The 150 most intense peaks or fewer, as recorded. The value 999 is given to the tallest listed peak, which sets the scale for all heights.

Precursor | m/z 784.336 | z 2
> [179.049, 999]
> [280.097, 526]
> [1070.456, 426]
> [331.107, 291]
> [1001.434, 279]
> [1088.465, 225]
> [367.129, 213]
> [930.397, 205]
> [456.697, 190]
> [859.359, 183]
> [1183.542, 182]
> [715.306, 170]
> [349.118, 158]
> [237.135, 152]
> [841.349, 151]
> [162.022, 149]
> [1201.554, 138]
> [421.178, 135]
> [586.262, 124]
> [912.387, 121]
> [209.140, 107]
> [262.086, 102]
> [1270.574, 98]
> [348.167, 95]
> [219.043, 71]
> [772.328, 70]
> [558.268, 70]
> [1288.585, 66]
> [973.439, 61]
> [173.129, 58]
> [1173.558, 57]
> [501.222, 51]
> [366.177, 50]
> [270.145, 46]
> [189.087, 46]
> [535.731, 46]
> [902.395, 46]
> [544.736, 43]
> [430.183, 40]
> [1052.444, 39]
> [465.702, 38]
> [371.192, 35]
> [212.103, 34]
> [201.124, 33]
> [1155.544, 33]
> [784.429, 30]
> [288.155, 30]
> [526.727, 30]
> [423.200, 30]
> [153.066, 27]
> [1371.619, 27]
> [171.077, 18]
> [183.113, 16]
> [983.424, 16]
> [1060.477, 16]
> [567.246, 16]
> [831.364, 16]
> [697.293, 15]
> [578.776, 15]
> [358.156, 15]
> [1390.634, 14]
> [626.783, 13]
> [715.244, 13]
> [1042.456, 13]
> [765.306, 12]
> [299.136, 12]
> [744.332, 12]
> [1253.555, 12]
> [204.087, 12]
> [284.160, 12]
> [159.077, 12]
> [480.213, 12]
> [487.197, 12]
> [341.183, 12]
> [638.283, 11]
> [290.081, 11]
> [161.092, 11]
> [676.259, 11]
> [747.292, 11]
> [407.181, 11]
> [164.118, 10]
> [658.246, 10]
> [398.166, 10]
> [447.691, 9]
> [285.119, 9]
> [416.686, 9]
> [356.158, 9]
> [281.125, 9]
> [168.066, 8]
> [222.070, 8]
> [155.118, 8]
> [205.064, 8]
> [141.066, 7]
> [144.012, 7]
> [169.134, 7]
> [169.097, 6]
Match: HVEGYEGSAASISTC(+57.02)
Probability correct: 0.99
Monoisotopic mass: 1566.6620 Da
Matched intensity: 84%
Cleavages seen: 13 of 14
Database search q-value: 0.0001
Observed mass: 1566.657 Da
Residues the ladder does not order: H1-V2
Assignments:
179.049 y1
280.097 y2
1070.456 b11-H2O
1001.434 b10
1088.465 b11
367.129 y3
930.397 b9
456.697 b9-H2O²⁺
859.359 b8
1183.542 b12-H2O
715.306 b6
349.118 y3-H2O
237.135 b2
841.349 b8-H2O
1201.554 b12
421.178 b8-H2O²⁺
586.262 b5
912.387 b9-H2O
209.140 a2
262.086 y2-H2O
1270.574 b13-H2O
348.167 b3-H2O
772.328 b7
558.268 a5
1288.585 b13
973.439 a10
173.129 int SI-CO
1173.558 a12
501.222 b10²⁺
366.177 b3
270.145 int SIS-H2O
189.087 int ST
535.731 b11-H2O²⁺
544.736 b11²⁺
430.183 b8²⁺
465.702 b9²⁺
201.124 int SI
288.155 int SIS
423.200 b4
1371.619 b14-H2O
171.077 int ST-H2O
183.113 int SI-H2O
983.424 b10-H2O
1060.477 a11
567.246 y5
831.364 a8
697.293 b6-H2O
744.332 a7
159.077 int SA
480.213 y4
638.283 y6
161.092 int ST-CO
141.066 int SA-H2O

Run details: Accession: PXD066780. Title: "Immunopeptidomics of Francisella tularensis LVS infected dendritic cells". Which protease was used? None; the peptides were measured undigested. The instrument was Q Exactive.